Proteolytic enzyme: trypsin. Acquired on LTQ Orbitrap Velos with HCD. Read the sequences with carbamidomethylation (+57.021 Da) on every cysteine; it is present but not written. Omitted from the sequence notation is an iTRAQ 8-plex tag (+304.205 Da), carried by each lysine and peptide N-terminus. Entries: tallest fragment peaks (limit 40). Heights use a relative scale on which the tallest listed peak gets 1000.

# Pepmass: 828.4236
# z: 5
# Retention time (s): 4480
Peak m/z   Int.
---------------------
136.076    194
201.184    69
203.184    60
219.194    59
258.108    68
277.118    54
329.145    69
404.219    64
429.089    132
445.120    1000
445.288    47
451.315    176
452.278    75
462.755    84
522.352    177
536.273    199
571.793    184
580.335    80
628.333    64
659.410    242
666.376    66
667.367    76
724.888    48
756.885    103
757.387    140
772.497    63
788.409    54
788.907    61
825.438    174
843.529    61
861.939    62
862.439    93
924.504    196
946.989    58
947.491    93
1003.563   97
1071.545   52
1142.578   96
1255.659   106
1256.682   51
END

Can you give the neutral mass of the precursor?
Evaluating 5 × (m/z − 1.00728) gives 4137.082 Da.

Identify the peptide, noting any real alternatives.
FQSSAVM[Oxidation]ALQEASEAYLVGLFEDTNLCAIHAK
Estimated confidence: 99%
Close rivals: none close

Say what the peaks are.
136.08 is Imm-Y, 258.11 is internal QE, 277.12 is internal FE, 329.15 is internal QEA, 451.32 is y1, 452.28 is b1, 522.35 is y2, 580.34 is b2, 659.41 is y3, 666.38 is y9++, 667.37 is b3, 772.50 is y4, 788.41 is y11++, 788.91 is y11++ M+1, 825.44 is b5, 843.53 is y5, 861.94 is y12++, 862.44 is y12++ M+1, 924.50 is b6, 946.99 is y14++, 947.49 is y14++ M+1, 1003.56 is y6, 1071.55 is b7, 1142.58 is b8, 1255.66 is b9, 1256.68 is b9 M+1